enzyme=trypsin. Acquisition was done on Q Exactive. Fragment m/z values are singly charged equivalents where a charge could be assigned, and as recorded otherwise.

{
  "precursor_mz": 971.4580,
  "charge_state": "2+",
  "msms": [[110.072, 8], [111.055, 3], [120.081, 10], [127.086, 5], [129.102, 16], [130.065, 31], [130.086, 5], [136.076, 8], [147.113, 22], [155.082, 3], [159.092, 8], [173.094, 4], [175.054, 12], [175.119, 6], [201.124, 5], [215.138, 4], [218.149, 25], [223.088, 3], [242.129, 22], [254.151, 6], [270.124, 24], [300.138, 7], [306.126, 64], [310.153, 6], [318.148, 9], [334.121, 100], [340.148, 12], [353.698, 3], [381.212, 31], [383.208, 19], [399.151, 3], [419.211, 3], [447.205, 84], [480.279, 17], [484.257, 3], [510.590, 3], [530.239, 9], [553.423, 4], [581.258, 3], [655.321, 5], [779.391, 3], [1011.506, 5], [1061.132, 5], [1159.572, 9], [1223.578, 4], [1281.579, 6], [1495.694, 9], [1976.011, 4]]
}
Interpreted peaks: y1 (147.113) | y2 (218.149) | y3 (381.212) | y4 (480.279) | y9 (1011.506) | y14 (1495.694) | b2 (334.121) | b3 (447.205) | y1-H2O (129.102) | y1-NH3 (130.086) | y2-NH3 (201.124) | b2-CH4SO (270.124) | b3-CH4SO (383.208) | b4-H2O (530.239) | b6-CH4SO (655.321) | a2 (306.126) | a3 (419.211) | internal GP-CO (127.086) | internal GP (155.082) | internal IT (215.138) | internal PDAD (399.151) | imm(Y) (136.076) | imm(W) (159.092)
Peptide matches: {"M(+15.99)WITNGPDADVM(+15.99)VVYAK": "99%"}
Mods: oxidation on M1 and oxidation on M12; Formula: C86H132N20O27S2; Monoisotopic mass: 1940.9012 Da; Precursor error: +0.1 ppm; Bond coverage: 7 of 16; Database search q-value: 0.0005; Order not fixed by the main ion series: M1-W2, T4-D8, A9-V13